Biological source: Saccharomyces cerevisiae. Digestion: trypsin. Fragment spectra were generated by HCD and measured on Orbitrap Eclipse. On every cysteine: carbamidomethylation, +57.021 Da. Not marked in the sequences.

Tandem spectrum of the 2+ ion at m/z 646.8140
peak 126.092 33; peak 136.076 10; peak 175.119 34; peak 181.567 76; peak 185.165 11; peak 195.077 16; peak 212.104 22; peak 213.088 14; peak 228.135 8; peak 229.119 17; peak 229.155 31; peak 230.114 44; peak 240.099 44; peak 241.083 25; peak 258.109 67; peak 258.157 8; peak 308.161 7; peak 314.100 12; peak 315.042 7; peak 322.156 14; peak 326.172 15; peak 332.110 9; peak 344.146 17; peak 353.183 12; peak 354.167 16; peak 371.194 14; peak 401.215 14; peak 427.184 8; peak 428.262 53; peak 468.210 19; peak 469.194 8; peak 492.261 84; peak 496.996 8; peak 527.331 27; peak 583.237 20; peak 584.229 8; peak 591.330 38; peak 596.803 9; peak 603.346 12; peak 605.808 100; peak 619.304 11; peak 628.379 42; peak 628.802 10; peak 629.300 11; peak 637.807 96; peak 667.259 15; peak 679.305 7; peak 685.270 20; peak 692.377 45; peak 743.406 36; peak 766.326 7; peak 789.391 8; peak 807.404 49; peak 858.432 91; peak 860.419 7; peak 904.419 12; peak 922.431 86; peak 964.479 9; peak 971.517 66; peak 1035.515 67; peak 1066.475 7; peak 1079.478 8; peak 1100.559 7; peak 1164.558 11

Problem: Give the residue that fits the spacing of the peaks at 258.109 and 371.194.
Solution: A gap of 113.085 fits leucine or isoleucine (L/I), residue mass 113.084.

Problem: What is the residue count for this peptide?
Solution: It contains 11 residues.

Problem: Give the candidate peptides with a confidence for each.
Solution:
  QEIDDTVGIM[Oxidation]R (confidence 99%)

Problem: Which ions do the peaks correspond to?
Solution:
  175.119 y1
  322.156 y2
  492.261 y4
  591.330 y5
  692.377 y6
  807.404 y7
  922.431 y8
  1035.515 y9
  1164.558 y10
  258.109 b2
  371.194 b3
  258.157 y2-64
  428.262 y4-64
  527.331 y5-64
  628.379 y6-64
  743.406 y7-64
  789.391 y7-18
  858.432 y8-64
  904.419 y8-18
  971.517 y9-64
  1100.559 y10-64
  240.099 b2-18
  241.083 b2-17
  353.183 b3-18
  354.167 b3-17
  468.210 b4-18
  469.194 b4-17
  583.237 b5-18
  685.270 b6-17
  230.114 a2
  637.807 precursor-18(2+)
  229.119 int(ID)
  314.100 int(DDT-18)
  332.110 int(DDT)
  344.146 int(IDD)

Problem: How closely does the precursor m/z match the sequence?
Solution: The computed m/z is 646.8112; the error is therefore +4.4 ppm.